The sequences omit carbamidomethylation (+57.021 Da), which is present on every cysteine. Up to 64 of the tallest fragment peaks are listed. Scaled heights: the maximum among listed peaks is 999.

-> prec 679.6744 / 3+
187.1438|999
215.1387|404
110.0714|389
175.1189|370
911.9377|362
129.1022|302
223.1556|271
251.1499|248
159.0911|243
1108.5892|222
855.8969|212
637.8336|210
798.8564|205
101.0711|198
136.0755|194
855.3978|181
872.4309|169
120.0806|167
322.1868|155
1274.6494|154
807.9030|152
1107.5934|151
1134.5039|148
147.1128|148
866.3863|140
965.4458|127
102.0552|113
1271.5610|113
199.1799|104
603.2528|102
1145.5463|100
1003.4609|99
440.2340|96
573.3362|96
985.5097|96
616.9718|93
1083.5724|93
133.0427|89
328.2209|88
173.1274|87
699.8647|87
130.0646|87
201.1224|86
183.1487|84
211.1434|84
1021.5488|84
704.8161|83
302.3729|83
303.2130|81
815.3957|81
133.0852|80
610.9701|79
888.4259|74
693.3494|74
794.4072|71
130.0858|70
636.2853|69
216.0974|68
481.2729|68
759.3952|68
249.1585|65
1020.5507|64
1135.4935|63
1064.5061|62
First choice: TIILSTHHMDEADILGDR (prob. 50%); else TILLSTHHMDEADLLGDR (prob. 50%)
Leucine and isoleucine cannot be told apart here.
Neutral mass: 2036.001 Da
Interpreted peaks, taking the likeliest candidate:
  187.1438 a2
  215.1387 b2
  110.0714 immonium H
  175.1189 y1
  911.9377 y16++
  855.8969 y15++ M+1
  798.8564 y14++
  855.3978 y15++
  1134.5039 y10
  102.0552 immonium E
  1271.5610 y11
  1003.4609 y9
  573.3362 y5
  328.2209 b3
  704.8161 y12++
  888.4259 y8
  636.2853 y11++
  759.3952 y7
  1135.4935 y10 M+1

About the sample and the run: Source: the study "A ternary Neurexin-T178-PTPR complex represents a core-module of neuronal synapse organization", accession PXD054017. The study covers Mus musculus and Rattus norvegicus. Conditions of this sample: material: brain membrane fraction; treatment: none (input membranes); method: Q Exactive HF-X, HCD top25. Protease: trypsin. Method used for fragmentation: HCD.